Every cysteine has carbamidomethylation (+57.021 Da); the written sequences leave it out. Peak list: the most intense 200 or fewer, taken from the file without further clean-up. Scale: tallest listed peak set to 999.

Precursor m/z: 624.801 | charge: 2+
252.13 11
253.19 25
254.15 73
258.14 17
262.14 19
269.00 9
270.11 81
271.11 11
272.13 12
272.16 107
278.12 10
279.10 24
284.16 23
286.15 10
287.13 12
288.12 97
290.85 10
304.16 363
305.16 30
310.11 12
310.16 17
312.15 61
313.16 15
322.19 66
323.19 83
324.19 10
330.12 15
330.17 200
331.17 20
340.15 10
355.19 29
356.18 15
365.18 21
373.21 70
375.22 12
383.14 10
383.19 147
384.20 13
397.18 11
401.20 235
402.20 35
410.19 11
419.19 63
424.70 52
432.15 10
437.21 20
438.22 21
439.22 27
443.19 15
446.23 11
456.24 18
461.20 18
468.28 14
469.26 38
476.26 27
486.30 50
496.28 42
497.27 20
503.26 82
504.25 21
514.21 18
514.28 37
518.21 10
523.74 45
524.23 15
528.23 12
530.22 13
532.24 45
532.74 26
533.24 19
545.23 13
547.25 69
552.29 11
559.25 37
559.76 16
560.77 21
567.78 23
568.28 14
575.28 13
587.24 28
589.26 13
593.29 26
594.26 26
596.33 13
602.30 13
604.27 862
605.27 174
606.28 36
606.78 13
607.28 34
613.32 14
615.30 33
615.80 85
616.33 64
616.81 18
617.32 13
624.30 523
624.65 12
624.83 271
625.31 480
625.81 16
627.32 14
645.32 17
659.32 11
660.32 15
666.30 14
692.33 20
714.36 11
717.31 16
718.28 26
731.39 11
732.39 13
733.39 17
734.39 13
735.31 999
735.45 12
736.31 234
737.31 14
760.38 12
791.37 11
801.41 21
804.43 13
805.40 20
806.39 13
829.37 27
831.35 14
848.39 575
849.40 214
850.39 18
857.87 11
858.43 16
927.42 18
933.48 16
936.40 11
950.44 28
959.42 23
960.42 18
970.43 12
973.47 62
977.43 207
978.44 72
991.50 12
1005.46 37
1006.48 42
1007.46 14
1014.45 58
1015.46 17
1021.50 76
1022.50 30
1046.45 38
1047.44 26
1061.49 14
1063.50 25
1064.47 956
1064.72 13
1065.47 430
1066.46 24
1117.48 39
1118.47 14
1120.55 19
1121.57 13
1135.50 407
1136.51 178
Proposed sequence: IASELMGQDER
Match probability: 99%
Modifications: none; Elemental formula: C50H85N15O20S; Bonds covered: 9 of 10; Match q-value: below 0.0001; Measured neutral mass: 1247.587 Da
Peaks accounted for: y2 = 304.16, y3 = 419.19, y4 = 547.25, y5 = 604.27, y6 = 735.31, y7 = 848.39, y7^2 = 424.70, y8 = 977.43, y9 = 1064.47, y10 = 1135.50, b3 = 272.16, b4 = 401.20, b5 = 514.28, b6 = 645.32, y2-H2O = 286.15, y2-NH3 = 287.13, y4-NH3 = 530.22, y5-NH3 = 587.24, y6-NH3 = 718.28, y8-H2O = 959.42, y9-H2O = 1046.45, y9-NH3 = 1047.44, y9-H2O^2 = 523.74, y9-NH3^2 = 524.23, y10-NH3 = 1118.47, y10-H2O^2 = 559.25, b3-H2O = 254.15, b4-H2O = 383.19, b5-H2O = 496.28, b6-H2O = 627.32, b9-H2O = 927.42, a4 = 373.21, p-H2O^2 = 615.80, int(ASE-H2O) = 270.11, int(ASE) = 288.12, int(SEL-H2O) = 312.15, int(SEL) = 330.17, int(MGQD) = 432.15, y2+i = 305.16, int(SEL-H2O)+i = 313.16, int(SEL)+i = 331.17, b4-H2O+i = 384.20, b4+i = 402.20, y5+i = 605.27, y6+i = 736.31, y6+2i = 737.31, y7+i = 849.40, y8-H2O+i = 960.42, y8+i = 978.44, y9+i = 1065.47, y10+i = 1136.51

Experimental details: Organism of origin: Myxococcus xanthus. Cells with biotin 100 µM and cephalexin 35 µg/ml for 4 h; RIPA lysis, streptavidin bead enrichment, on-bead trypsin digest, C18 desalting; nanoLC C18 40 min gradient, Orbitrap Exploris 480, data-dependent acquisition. Conditions of this sample: material: cells; treatment: biotin 100 µM and cephalexin 35 µg/ml; time: 4 h; medium: 1% CTT liquid medium; extract: streptavidin enrichment of biotinylated proteins, on-bead tryptic digest. The protease used was trypsin. Recorded with HCD fragmentation (instrument: Orbitrap Exploris 480).